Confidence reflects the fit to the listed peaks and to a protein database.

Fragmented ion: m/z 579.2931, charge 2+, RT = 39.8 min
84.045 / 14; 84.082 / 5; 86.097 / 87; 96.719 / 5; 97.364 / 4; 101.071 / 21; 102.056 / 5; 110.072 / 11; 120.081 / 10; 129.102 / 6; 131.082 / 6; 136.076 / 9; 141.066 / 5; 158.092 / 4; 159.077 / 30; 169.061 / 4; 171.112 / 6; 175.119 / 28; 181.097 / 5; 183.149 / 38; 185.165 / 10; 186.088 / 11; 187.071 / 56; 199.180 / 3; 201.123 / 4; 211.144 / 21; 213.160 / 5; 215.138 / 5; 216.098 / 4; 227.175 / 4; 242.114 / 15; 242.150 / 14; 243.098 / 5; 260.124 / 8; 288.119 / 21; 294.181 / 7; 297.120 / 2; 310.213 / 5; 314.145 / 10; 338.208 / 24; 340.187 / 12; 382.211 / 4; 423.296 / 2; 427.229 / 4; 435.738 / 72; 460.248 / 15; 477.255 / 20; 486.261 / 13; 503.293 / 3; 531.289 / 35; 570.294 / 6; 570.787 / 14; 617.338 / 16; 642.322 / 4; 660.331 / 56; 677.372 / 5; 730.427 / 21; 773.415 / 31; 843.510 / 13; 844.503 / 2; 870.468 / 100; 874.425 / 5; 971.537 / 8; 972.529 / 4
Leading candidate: DATPLEAGLDR [99%]
Formula: C48H80N14O19; Calculated monoisotopic mass: 1156.5724 Da; Precursor mass error: -0.7 ppm; Backbone bonds with an ion: 7 of 10; Protein match: FAD dependent oxidoreductase (Pden_1940, A1B3D9); Organism: Paracoccus denitrificans; Observed mass: 1156.572 Da; Residues whose order the peaks leave open: D1-A2, G8-D10
Interpreted peaks:
m/z 870.468: y8
m/z 86.097: Imm-L/I
m/z 435.738: y8^2
m/z 660.331: y6
m/z 187.071: b2
m/z 183.149: int(PL-CO)
m/z 531.289: y5
m/z 773.415: y7
m/z 159.077: a2
m/z 175.119: y1
m/z 288.119: b3
m/z 211.144: int(PL)
m/z 477.255: y9-H2O^2
m/z 460.248: y4
m/z 84.045: Imm-E-H2O
m/z 242.150: int(AGL)
m/z 486.261: y9^2
m/z 340.187: int(PLE)
m/z 260.124: a3
m/z 171.112: int(GL)
m/z 102.056: Imm-E
m/z 169.061: b2-H2O
m/z 642.322: y6-H2O
m/z 158.092: y1-NH3

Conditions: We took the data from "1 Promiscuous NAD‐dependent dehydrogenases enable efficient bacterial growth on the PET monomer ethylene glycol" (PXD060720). Source species: Paracoccus denitrificans SD1. Cell pellets lysed in detergent with heat and sonication, reduced (TCEP), alkylated (iodoacetamide), SP3 cleanup and tryptic digest, C18 desalting; nanoLC C18 reversed-phase, Orbitrap, data-independent acquisition. Experimental condition: material: cells. Peptides were produced with trypsin as the protease. Mass spectrometer Orbitrap Exploris 480, fragmentation HCD.